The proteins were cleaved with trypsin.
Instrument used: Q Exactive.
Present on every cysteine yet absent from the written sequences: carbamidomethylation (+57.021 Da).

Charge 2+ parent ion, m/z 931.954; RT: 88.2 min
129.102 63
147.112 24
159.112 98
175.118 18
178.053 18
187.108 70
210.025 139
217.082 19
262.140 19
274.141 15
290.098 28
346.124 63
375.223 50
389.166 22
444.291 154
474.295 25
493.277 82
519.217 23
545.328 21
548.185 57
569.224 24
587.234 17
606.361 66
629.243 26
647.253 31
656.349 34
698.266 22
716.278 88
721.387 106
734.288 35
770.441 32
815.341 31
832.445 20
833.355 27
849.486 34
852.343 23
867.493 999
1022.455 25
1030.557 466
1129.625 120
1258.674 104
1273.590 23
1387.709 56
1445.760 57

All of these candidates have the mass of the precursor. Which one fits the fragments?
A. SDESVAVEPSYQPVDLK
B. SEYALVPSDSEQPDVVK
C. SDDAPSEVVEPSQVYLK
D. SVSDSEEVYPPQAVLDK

Best fit: D
b and y ions matched: 3 for A, 2 for B, 1 for C and 16 for D.

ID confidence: firm
Fragment annotation:
| m/z | ion |
|---|---|
| 867.493 | y(8) |
| 1030.557 | y(9) |
| 1129.625 | y(10) |
| 1258.674 | y(11) |
| 159.112 | a(2) |
| 716.278 | b(7)-H2O |
| 493.277 | internal PPQAV |
| 187.108 | b(2) |
| 606.361 | internal PPQAVL |
| 129.102 | y(1)-H2O |
| 346.124 | internal SEE |
| 1387.709 | y(12) |
| 375.223 | y(3) |
| 734.288 | b(7) |
| 849.486 | y(8)-H2O |
| 770.441 | y(7) |
| 815.341 | b(8)-H2O |
| 290.098 | internal SDS |
| 833.355 | b(8) |
| 474.295 | y(4) |
| 147.112 | y(1) |
| 389.166 | b(4) |
| 545.328 | y(5) |
| 217.082 | internal SE |
| 262.140 | y(2) |
| 587.234 | b(6)-H2O |
| 274.141 | b(3) |